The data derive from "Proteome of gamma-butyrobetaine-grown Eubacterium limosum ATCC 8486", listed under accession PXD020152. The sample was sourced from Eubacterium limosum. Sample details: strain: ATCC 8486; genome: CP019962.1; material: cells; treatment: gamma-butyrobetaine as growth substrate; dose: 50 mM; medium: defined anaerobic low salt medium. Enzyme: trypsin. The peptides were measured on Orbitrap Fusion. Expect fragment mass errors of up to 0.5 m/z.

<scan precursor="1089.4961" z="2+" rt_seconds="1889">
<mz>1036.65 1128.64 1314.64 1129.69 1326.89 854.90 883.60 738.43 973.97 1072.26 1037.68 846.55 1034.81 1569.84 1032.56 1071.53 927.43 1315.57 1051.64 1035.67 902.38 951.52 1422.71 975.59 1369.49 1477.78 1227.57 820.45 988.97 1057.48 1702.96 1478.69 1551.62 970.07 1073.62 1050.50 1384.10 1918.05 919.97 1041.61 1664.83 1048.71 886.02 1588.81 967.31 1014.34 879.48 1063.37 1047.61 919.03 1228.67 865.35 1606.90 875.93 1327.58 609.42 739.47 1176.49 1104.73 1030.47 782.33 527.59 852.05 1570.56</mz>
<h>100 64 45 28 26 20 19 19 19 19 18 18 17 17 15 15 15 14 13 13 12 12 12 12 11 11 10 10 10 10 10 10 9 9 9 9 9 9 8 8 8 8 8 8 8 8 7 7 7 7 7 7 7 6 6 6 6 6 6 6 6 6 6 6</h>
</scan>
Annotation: 609.42 -> y(5); 738.43 -> y(6); 846.55 -> b(7)-H2O; 883.60 -> y(15)^2; 919.03 -> y(16)^2; 951.52 -> b(8); 975.59 -> y(17)^2; 1032.56 -> b(9)-H2O; 1041.61 -> y(9); 1050.50 -> b(9); 1128.64 -> y(10); 1129.69 -> y(10) isotope; 1227.57 -> y(11); 1228.67 -> y(11) isotope; 1314.64 -> y(12); 1315.57 -> y(12) isotope; 1422.71 -> b(13)-H2O; 1477.78 -> y(13); 1478.69 -> y(13) isotope; 1569.84 -> b(14); 1588.81 -> y(14)-NH3; 1664.83 -> b(15)-H2O
Suggested sequence: EVLAC(+57.02)QYSVSDGMEIYASR
Assignment confidence: very strong, 99%
PTMs: carbamidomethylation on C5; Share of listed intensity explained: 41%; Backbone bonds with an ion: 10 of 18; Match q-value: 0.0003; Measured neutral mass: 2176.978 Da; Residues whose order the peaks leave open: E1-V2, C5-Q6, D11-M13, I15-R19